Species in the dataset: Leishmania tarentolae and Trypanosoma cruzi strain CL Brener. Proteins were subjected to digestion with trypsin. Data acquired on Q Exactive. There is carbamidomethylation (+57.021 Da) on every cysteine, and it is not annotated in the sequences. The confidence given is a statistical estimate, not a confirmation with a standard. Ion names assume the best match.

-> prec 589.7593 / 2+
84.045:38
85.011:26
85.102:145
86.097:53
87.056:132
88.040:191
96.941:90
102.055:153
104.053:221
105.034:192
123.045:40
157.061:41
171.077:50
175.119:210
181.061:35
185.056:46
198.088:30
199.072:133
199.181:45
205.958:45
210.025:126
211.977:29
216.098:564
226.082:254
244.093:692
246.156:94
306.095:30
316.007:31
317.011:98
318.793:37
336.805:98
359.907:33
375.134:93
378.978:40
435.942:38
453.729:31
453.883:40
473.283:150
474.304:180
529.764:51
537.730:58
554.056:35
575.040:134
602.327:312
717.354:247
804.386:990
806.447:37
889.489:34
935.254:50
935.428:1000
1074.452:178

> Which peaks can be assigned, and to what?
175.119 -> y1, 246.156 -> y2, 473.283 -> y4, 602.327 -> y5, 717.354 -> y6, 804.386 -> y7, 935.428 -> y8, 244.093 -> b2, 375.134 -> b3, 226.082 -> b2-H2O, 87.056 -> a1, 216.098 -> a2, 84.045 -> imm. E-H2O, 86.097 -> imm. L/I, 88.040 -> imm. D, 102.055 -> imm. E, 104.053 -> imm. M

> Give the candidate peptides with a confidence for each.
NEMSDENIAR, 0.99